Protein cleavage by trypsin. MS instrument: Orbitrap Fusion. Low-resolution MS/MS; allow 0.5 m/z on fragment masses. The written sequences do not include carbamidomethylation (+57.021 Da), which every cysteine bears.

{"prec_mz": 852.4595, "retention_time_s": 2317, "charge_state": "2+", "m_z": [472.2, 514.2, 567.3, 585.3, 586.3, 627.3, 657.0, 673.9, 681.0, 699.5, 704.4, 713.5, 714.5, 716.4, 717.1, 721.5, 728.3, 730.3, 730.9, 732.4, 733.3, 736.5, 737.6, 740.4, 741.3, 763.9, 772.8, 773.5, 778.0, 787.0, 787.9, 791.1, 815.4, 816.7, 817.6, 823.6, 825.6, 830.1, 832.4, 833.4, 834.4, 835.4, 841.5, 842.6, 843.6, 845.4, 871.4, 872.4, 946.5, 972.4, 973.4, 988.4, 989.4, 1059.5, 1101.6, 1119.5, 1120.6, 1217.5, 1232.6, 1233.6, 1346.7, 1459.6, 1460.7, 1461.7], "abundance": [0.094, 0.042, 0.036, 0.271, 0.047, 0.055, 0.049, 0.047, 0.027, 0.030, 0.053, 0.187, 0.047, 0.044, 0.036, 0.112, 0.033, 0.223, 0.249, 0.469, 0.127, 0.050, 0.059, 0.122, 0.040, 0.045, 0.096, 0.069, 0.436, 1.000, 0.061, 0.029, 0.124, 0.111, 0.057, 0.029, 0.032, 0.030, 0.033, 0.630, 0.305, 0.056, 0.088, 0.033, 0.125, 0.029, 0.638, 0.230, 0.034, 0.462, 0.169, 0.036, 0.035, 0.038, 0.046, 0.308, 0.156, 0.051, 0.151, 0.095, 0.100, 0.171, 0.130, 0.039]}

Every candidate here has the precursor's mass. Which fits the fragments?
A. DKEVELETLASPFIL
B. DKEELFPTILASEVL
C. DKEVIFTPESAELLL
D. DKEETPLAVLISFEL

Best fit: C
Matches (b and y ions) = 9 for A, 4 for B, 15 for C and 4 for D.

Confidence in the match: 99%
Matched peaks: 472.2 b4; 567.3 b5-H2O; 585.3 b5; 586.3 b5 isotope; 627.3 y6-H2O; 704.4 a6; 730.3 b13^2+; 732.4 b6; 733.3 b6 isotope; 787.0 b14^2+; 815.4 b7-H2O; 833.4 b7; 834.4 b7 isotope; 843.6 p-H2O^2+; 871.4 y8; 872.4 y8 isotope; 972.4 y9; 973.4 y9 isotope; 1059.5 b9; 1101.6 y10-H2O; 1119.5 y10; 1120.6 y10 isotope; 1217.5 b11; 1232.6 y11; 1233.6 y11 isotope; 1346.7 b12; 1459.6 b13; 1460.7 y13; 1461.7 y13 isotope